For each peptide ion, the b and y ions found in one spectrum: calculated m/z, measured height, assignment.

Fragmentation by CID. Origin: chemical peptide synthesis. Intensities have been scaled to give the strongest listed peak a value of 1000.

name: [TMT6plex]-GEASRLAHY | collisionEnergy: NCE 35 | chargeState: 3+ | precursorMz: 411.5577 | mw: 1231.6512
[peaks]
[182.081]=150 [y1]
[319.140]=60 [y2]
[365.706]=70 [b5^2]
[390.177]=20 [y3]
[416.234]=50 [b2]
[422.248]=50 [b6^2]
[457.766]=770 [b7^2]
[487.271]=20 [b3]
[503.261]=20 [y4]
[526.296]=1000 [b8^2]
//

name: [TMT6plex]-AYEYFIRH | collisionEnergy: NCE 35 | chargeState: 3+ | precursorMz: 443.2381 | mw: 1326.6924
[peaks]
[156.077]=210 [y1]
[156.593]=20 [y2^2]
[213.135]=40 [y3^2]
[286.669]=230 [y4^2]
[301.207]=40 [b1]
[312.178]=170 [y2]
[368.200]=440 [y5^2]
[425.262]=730 [y3]
[432.722]=180 [y6^2]
[464.271]=180 [b2]
[514.253]=30 [y7^2]
[572.330]=510 [y4]
[586.819]=1000 [b7^2]
[593.313]=760 [b3]
[735.394]=100 [y5]
[756.377]=410 [b4]
[903.445]=60 [b5]
[1016.529]=10 [b6]
//

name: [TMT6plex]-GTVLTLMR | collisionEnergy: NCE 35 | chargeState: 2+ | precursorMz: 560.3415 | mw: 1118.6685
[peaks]
[175.119]=330 [y1]
[287.192]=100 [b1]
[306.159]=60 [y2]
[388.239]=210 [b2]
[419.243]=70 [y3]
[487.308]=440 [b3]
[520.291]=140 [y4]
[600.392]=570 [b4]
[633.375]=210 [y5]
[701.440]=950 [b5]
[732.444]=200 [y6]
[814.524]=1000 [b6]
[833.491]=150 [y7]
[945.564]=570 [b7]
//

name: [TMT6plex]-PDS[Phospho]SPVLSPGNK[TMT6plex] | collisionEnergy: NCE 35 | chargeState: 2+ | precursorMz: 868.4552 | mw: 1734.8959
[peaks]
[376.276]=260 [y1]
[442.250]=620 [b2]
[472.292]=40 [y7^2]
[490.319]=60 [y2]
[520.819]=20 [y8^2]
[547.340]=90 [y3]
[564.335]=40 [y9^2]
[609.248]=80 [b3]
[644.393]=1000 [y4]
[647.834]=20 [y10^2]
[696.280]=80 [b4]
[705.347]=30 [y11^2]
[731.425]=620 [y5]
[793.333]=140 [b5]
[844.509]=320 [y6]
[892.401]=90 [b6]
[943.577]=70 [y7]
[1005.486]=310 [b7]
[1040.630]=540 [y8]
[1092.518]=70 [b8]
[1127.662]=550 [y9]
[1189.570]=50 [b9]
[1246.592]=50 [b10]
[1294.661]=250 [y10]
[1360.635]=60 [b11]
[1409.688]=30 [y11]
//

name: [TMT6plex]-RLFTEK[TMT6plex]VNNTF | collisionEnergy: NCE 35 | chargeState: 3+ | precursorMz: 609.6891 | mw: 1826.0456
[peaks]
[193.639]=43 [b1^2]
[250.181]=21 [b2^2]
[267.134]=106 [y2]
[323.716]=43 [b3^2]
[374.239]=43 [b4^2]
[381.177]=43 [y3]
[386.271]=64 [b1]
[438.761]=383 [b5^2]
[476.277]=64 [y6^2]
[495.220]=43 [y4]
[499.355]=43 [b2]
[591.322]=277 [y8^2]
[594.288]=106 [y5]
[617.390]=255 [b6^2]
[646.424]=43 [b3]
[666.924]=341 [b7^2]
[721.398]=43 [y10^2]
[723.945]=553 [b8^2]
[747.471]=21 [b4]
[780.967]=1000 [b9^2]
[831.491]=277 [b10^2]
[876.514]=106 [b5]
[951.546]=106 [y6]
[1080.589]=21 [y7]
//

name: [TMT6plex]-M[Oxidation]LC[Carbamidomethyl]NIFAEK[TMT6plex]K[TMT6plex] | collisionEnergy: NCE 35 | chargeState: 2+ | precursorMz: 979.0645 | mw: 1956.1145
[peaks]
[376.276]=280 [y1]
[377.206]=190 [b1]
[490.290]=110 [b2]
[540.845]=30 [y5^2]
[597.387]=30 [y6^2]
[650.320]=110 [b3]
[654.408]=20 [y7^2]
[733.534]=1000 [y2]
[734.423]=520 [y8^2]
[764.363]=130 [b4]
[790.965]=200 [y9^2]
[791.430]=550 [b9^2]
[862.576]=290 [y3]
[877.447]=420 [b5]
[933.613]=700 [y4]
[1024.516]=240 [b6]
[1080.682]=750 [y5]
[1095.553]=120 [b7]
[1193.766]=180 [y6]
[1224.595]=400 [b8]
[1307.809]=200 [y7]
[1467.839]=230 [y8]
[1580.923]=260 [y9]
[1581.853]=460 [b9]
//

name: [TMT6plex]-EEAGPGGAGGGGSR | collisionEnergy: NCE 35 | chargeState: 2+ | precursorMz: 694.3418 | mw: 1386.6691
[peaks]
[262.151]=10 [y2]
[319.172]=20 [y3]
[338.162]=30 [y9^2]
[359.213]=450 [b1]
[376.194]=80 [y4]
[386.688]=60 [y10^2]
[433.215]=80 [y5]
[488.255]=1000 [b2]
[490.237]=190 [y6]
[559.292]=590 [b3]
[561.274]=110 [y7]
[616.314]=690 [b4]
[618.295]=160 [y8]
[675.317]=330 [y9]
[713.367]=20 [b5]
[770.388]=180 [b6]
[772.370]=570 [y10]
[827.410]=250 [b7]
[829.391]=690 [y11]
[898.447]=280 [b8]
[900.428]=960 [y12]
[955.468]=240 [b9]
[1012.490]=210 [b10]
[1029.471]=610 [y13]
[1069.511]=130 [b11]
[1126.533]=100 [b12]
[1213.565]=350 [b13]
//

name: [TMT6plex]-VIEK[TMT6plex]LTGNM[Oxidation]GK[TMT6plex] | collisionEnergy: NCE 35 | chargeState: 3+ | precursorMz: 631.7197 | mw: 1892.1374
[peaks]
[464.815]=333 [b4^2]
[521.357]=333 [b5^2]
[571.365]=667 [b3]
[600.392]=1000 [b7^2]
[751.397]=667 [y5]
[782.960]=667 [y10^2]
//

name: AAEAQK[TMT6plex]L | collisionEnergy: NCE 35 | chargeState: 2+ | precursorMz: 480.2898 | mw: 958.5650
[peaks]
[143.081]=20 [b2]
[272.124]=70 [b3]
[343.161]=160 [b4]
[344.731]=50 [y4^2]
[409.253]=190 [y5^2]
[414.742]=1000 [b6^2]
[444.771]=50 [y6^2]
[471.220]=600 [b5]
[489.360]=290 [y2]
[617.418]=210 [y3]
[688.456]=140 [y4]
[817.498]=10 [y5]
//

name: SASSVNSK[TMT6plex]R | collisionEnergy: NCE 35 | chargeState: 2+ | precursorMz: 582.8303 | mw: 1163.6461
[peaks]
[175.119]=245 [y1]
[246.108]=31 [b3]
[333.140]=61 [b4]
[367.230]=102 [y4^2]
[416.764]=245 [y5^2]
[432.209]=82 [b5]
[460.280]=428 [y6^2]
[495.775]=143 [b8^2]
[503.796]=1000 [y7^2]
[532.377]=122 [y2]
[539.314]=367 [y8^2]
[546.252]=245 [b6]
[619.409]=102 [y3]
[633.284]=31 [b7]
[733.452]=408 [y4]
[832.520]=184 [y5]
[919.552]=133 [y6]
[990.542]=735 [b8]
[1006.584]=786 [y7]
//

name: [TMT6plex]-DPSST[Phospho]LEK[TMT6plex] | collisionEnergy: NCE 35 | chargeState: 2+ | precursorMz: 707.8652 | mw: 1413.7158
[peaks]
[345.197]=880 [b1]
[376.276]=700 [y1]
[442.250]=20 [b2]
[443.728]=20 [y5^2]
[487.244]=60 [y6^2]
[505.318]=220 [y2]
[529.282]=50 [b3]
[535.770]=150 [y7^2]
[616.314]=90 [b4]
[618.402]=1000 [y3]
[797.328]=50 [b5]
[799.416]=10 [y4]
[886.448]=50 [y5]
[910.412]=30 [b6]
[973.480]=160 [y6]
[1039.455]=200 [b7]
[1070.533]=690 [y7]
//

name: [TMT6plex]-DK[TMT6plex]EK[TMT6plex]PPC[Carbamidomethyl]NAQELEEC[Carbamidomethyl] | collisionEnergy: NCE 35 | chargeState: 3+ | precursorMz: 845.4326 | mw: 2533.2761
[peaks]
[308.091]=29 [y2]
[345.197]=87 [b1]
[416.252]=58 [b3^2]
[550.218]=29 [y4]
[594.881]=609 [b4^2]
[643.408]=29 [b5^2]
[679.260]=29 [y5]
[691.934]=14 [b6^2]
[771.950]=58 [b7^2]
[807.319]=29 [y6]
[828.971]=116 [b8^2]
[831.498]=43 [b3]
[864.490]=246 [b9^2]
[928.519]=333 [b10^2]
[992.399]=58 [y8]
[993.040]=855 [b11^2]
[1049.582]=681 [b12^2]
[1095.550]=246 [y14^2]
[1114.103]=1000 [b13^2]
[1152.430]=29 [y9]
[1178.625]=667 [b14^2]
[1188.755]=159 [b4]
[1346.535]=145 [y11]
[1703.793]=14 [y12]
//

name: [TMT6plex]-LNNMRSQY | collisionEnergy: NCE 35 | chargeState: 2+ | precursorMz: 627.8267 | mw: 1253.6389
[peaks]
[182.081]=19 [y1]
[310.140]=37 [y2]
[342.660]=37 [y5^2]
[343.254]=407 [b1]
[397.172]=56 [y3]
[399.682]=37 [y6^2]
[429.745]=722 [b5^2]
[457.297]=315 [b2]
[473.261]=444 [b6^2]
[537.290]=1000 [b7^2]
[553.273]=111 [y4]
[571.340]=704 [b3]
[684.313]=222 [y5]
[702.381]=537 [b4]
[798.356]=204 [y6]
[858.482]=93 [b5]
[912.399]=833 [y7]
[945.514]=56 [b6]
//